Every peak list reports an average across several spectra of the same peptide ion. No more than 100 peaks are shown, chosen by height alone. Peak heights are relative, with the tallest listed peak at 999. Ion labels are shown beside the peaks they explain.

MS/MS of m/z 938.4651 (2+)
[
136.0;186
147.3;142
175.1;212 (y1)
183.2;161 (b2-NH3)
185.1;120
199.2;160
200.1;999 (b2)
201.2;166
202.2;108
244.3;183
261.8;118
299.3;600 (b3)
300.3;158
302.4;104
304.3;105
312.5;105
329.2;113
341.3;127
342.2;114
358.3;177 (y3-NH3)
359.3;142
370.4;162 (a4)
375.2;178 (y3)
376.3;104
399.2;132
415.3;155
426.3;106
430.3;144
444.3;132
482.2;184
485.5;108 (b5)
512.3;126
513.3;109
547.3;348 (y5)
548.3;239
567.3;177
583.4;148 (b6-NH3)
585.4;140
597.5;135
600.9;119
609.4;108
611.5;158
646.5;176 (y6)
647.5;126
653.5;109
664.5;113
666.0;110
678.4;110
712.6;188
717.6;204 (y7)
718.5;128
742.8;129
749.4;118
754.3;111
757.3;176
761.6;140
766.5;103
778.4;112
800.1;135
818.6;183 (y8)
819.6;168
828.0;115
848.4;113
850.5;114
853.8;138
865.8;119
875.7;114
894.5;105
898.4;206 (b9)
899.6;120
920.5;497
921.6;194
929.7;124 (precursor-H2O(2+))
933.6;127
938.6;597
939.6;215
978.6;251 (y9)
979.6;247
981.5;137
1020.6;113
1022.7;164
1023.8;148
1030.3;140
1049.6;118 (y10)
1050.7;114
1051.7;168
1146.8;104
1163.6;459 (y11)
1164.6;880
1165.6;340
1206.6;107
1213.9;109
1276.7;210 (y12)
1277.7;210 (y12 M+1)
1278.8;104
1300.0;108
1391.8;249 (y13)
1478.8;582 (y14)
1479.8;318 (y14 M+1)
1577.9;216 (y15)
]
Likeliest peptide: AQVVSN[Deamidated]INAC[Carbamidomethyl]TAVGDTVR
Conf.: low
Alternatives: AQVVSNIN[Deamidated]AC[Carbamidomethyl]TAVGDTVR (low)

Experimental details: Sampled organism(s): Zea mays. Method used for fragmentation: HCD. The fragment scans are low resolution (about ±0.5 m/z).